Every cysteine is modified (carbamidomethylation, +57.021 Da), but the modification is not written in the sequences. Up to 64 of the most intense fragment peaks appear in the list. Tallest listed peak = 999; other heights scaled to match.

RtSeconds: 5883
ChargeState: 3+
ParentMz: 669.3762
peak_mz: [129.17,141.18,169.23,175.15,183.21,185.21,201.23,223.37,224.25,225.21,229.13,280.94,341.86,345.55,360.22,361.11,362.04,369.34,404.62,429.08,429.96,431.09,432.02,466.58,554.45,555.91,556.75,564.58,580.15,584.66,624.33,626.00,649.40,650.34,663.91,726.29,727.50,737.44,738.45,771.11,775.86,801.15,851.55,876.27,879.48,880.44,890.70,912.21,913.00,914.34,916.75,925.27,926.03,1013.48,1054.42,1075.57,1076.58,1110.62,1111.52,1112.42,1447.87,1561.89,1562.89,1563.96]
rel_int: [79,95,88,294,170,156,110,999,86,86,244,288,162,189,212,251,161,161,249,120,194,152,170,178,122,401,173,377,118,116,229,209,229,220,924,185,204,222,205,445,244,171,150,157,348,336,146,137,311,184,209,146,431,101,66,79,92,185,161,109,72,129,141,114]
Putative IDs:
* [Delta:H(2)C(2)]-RGLISALAAPVLEEDRNR (leaning, 75%)
Neutral mass: 2005.107 Da
Peaks accounted for:
175.15: y1
223.37: y3^2+
280.94: y4^2+
564.58: y9^2+
727.50: y13^2+
771.11: y14^2+
913.00: y17^2+
183.21: b1
624.33: b6
737.44: b7
369.34: b7^2+
404.62: b8^2+
879.48: b9
1075.57: b11
1561.89: b15
916.75: b17^2+
914.34: y7-17
1013.48: y8-17
1562.89: b15 M+1

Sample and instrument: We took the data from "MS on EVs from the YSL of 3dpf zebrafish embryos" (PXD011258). Sample species: Danio rerio. Sample details: material: extracellular vesicles. The peptides result from digestion with trypsin. Peptides were fragmented with HCD and the spectra were recorded on LTQ Orbitrap. Expect fragment mass errors of up to 0.5 m/z.